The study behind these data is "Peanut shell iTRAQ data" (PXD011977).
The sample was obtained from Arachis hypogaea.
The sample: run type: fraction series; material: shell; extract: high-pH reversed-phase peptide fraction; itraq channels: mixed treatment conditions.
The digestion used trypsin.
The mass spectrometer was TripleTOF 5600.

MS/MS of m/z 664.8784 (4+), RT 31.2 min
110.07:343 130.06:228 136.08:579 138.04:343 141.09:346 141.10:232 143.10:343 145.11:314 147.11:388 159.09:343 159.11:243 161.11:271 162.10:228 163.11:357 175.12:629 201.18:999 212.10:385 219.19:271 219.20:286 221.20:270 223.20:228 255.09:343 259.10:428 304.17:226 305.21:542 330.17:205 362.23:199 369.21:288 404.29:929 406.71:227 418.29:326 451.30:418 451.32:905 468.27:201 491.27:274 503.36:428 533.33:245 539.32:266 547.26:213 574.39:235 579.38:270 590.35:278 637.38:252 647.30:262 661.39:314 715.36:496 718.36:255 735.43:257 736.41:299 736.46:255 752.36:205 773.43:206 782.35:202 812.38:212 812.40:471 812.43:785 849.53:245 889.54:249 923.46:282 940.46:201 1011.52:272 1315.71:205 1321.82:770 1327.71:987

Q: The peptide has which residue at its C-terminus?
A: Arginine, i.e. R.

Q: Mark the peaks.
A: 175.12 (y(1)) | 304.17 (y(2)) | 547.26 (y(4)) | 715.36 (y(6)) | 812.40 (y(7)) | 406.71 (y(7)++) | 940.46 (y(8)) | 1011.52 (y(9)) | 404.29 (b(1)) | 661.39 (b(3)) | 1321.82 (b(6)) | 923.46 (y(8)-NH3) | 159.09 (W immonium) | 305.21 (whole tag)

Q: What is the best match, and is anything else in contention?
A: {"[iTRAQ8plex]-VWAIDK[iTRAQ8plex]PNIAQPPAGWER": "99%"}

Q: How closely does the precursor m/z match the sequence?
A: We calculate m/z 664.8759, so the error is +3.7 ppm.

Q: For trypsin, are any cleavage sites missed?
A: Count: 0.

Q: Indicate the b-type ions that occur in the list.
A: b1, b3 and b6.